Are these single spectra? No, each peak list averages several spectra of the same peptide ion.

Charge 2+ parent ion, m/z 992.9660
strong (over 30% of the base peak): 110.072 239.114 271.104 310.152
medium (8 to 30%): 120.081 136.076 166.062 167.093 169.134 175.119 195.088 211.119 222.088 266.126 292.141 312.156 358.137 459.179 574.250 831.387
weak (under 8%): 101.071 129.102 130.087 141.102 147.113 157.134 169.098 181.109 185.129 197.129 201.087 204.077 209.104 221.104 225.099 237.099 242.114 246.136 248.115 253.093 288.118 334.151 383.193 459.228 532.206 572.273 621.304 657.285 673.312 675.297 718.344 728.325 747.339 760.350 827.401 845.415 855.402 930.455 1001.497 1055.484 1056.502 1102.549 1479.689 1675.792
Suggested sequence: THAPVDFDTAVASTITSHD [99%]
Formula: C85H129N23O32
Calculated monoisotopic mass: 1983.9174 Da
Share of listed intensity explained: 70%
From protein: Formate acetyltransferase 1 (pflB, P09373)
Position in protein: 68-86
Taxon: Escherichia coli
Residues whose order the peaks leave open: T1-H2, P4-D6, F7-D8, H18-D19
Assignments: y2 = 271.104, y3 = 358.137, y4 = 459.179, y5 = 572.273, y6 = 673.312, y7 = 760.350, y8 = 831.387, y9 = 930.455, y10 = 1001.497, y11 = 1102.549, y16 = 1675.792, b2 = 239.114, b3 = 310.152, b6 = 621.304, b10 = 1055.484, y2-H2O = 253.093, b2-H2O = 221.104, b3-H2O = 292.141, a2 = 211.119, internal AP-CO = 141.102, internal AP = 169.098, internal PV-CO = 169.134, internal HA-CO = 181.109, internal PV = 197.129, internal HA = 209.104, internal SH = 225.099, internal DTA = 288.118, internal PVD = 312.156, internal APVD = 383.193, internal PVDF = 459.228, internal PVDFD = 574.250, internal PVDFDT = 675.297, immonium H = 110.072, immonium F = 120.081, b10 13C = 1056.502

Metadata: The sample was obtained from Escherichia coli. Fragmentation type: HCD.